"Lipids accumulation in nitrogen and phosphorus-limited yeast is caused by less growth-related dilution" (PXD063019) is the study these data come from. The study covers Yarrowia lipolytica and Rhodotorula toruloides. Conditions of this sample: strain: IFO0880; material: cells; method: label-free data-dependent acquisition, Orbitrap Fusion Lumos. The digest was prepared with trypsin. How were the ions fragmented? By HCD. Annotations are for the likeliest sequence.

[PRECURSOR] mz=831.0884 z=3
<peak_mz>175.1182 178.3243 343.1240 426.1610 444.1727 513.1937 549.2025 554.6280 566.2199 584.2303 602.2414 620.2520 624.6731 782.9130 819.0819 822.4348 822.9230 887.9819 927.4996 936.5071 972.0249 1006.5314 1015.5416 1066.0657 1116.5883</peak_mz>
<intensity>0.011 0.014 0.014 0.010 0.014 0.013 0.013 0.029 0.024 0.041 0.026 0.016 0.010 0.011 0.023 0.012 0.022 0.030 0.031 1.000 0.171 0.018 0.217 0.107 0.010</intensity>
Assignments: y(1) +R (175.1182); y(15)^2+ (782.9130); y(17)^2+ +LP (887.9819); y(18)^2+ +P (936.5071); y(19)^2+ +A (972.0249); y(20)^2+ +S (1015.5416); y(21)^2+ +T (1066.0657); y(22)^2+ +T (1116.5883); b(7) (620.2520); y(16)-H2O^2+ (822.4348); y(16)-NH3^2+ (822.9230); y(18)-H2O^2+ (927.4996); y(20)-H2O^2+ (1006.5314); b(4)-H2O (343.1240); b(5)-H2O (444.1727); b(7)-H2O (602.2414)
Matches:
#1 GDSTTSAPLPGSSTGVHTALPRPER	90%
Molecular formula: C104H171N33O38 | Monoisotopic mass: 2490.2463 Da | Error: -1.2 ppm | Matched intensity: 91% | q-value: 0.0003 | Measured neutral mass: 2490.243 Da | Stretches of unproven order: G1-S3, L9-P10, G11-E24